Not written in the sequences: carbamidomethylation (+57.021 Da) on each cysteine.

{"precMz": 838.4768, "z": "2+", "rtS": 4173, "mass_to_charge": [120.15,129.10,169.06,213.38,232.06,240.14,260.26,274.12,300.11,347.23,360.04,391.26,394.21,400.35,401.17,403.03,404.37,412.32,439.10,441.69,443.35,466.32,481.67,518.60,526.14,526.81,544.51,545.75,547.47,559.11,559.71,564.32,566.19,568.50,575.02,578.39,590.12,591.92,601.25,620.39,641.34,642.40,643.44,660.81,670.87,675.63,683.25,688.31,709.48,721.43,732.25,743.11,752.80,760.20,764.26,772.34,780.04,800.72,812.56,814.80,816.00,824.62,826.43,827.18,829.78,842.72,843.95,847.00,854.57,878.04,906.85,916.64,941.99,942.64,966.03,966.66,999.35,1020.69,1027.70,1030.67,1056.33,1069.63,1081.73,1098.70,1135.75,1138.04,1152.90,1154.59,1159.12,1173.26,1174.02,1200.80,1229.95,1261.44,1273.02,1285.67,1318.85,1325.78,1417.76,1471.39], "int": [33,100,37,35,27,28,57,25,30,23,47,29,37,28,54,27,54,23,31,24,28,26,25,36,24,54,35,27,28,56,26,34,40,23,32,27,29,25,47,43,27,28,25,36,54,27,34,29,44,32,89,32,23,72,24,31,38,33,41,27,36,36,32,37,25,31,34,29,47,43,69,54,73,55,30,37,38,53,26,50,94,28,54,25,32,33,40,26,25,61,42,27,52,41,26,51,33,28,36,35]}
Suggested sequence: GFKAENLTLTPIMLK (fairly confident)
Chemical formula: C77H130N18O21S
Calculated monoisotopic mass: 1674.9379 Da
Precursor mass error: +0.7 ppm
Share of listed intensity explained: 13%
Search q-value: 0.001
Neutral mass: 1674.939 Da
Assignments:
mz,ion
129.10,y1-H2O
260.26,y2
404.37,b4
916.64,y8
1285.67,b12
601.25,y5
120.15,immonium F
391.26,y3
1325.78,y12-H2O
1154.59,b11-H2O
829.78,p-H2O++

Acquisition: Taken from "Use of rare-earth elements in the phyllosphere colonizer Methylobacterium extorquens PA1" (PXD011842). Organism of origin: Methylorubrum extorquens PA1. Recorded for this sample: strain: PA1; material: bacterial cells. Digestion was done with trypsin. Instrument used: Orbitrap Fusion. Fragmentation used: HCD. Fragment tolerance: 0.5 m/z.